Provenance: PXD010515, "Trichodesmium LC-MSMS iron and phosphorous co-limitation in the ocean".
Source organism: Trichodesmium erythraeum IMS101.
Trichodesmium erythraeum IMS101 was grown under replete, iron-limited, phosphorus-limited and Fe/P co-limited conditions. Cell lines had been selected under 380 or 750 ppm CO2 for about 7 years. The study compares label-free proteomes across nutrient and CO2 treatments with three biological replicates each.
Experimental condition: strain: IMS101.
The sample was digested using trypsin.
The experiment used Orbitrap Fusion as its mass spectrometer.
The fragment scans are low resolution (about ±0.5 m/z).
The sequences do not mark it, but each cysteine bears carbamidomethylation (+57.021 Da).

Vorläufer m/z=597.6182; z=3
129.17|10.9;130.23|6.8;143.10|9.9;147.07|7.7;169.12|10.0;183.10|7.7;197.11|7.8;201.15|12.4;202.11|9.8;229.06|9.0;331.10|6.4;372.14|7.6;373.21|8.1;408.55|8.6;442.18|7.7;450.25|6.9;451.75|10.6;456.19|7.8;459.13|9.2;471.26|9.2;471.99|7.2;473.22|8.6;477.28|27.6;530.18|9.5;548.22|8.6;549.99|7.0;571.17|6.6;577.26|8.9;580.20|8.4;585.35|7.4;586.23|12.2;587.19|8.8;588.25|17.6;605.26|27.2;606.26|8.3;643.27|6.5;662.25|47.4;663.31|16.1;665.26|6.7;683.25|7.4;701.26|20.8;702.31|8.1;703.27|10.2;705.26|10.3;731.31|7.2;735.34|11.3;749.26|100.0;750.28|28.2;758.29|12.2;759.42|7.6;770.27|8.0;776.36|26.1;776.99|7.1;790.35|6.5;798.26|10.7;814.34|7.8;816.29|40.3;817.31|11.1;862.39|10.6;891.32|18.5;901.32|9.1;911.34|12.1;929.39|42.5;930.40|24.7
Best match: LN[Deamidated]GGKDDDLLSGGASQDK (98%)
Mods: deamidation on N2
Calculated monoisotopic mass: 1789.8330 Da
Explained intensity: 63%
Stretches of unproven order: L1-N2, G3-K5, S15-D17
Labelled peaks: 147.07 (y1), 201.15 (a2), 229.06 (b2), 372.14 (y3-H2O), 408.55 (b8^2+), 456.19 (b9-H2O^2+), 471.26 (b5), 477.28 (y4), 530.18 (y5-H2O), 548.22 (y5), 586.23 (b6), 588.25 (y6-NH3), 605.26 (y6), 606.26 (y6 iso1), 662.25 (y7), 663.31 (y7 iso1), 683.25 (b7-H2O), 701.26 (b7 or b15^2+), 731.31 (y8-H2O), 749.26 (y8), 750.28 (y8 iso1), 798.26 (b8-H2O), 816.29 (b8), 817.31 (b8 iso1), 862.39 (y9), 911.34 (b9-H2O), 929.39 (b9), 930.40 (b9 iso1)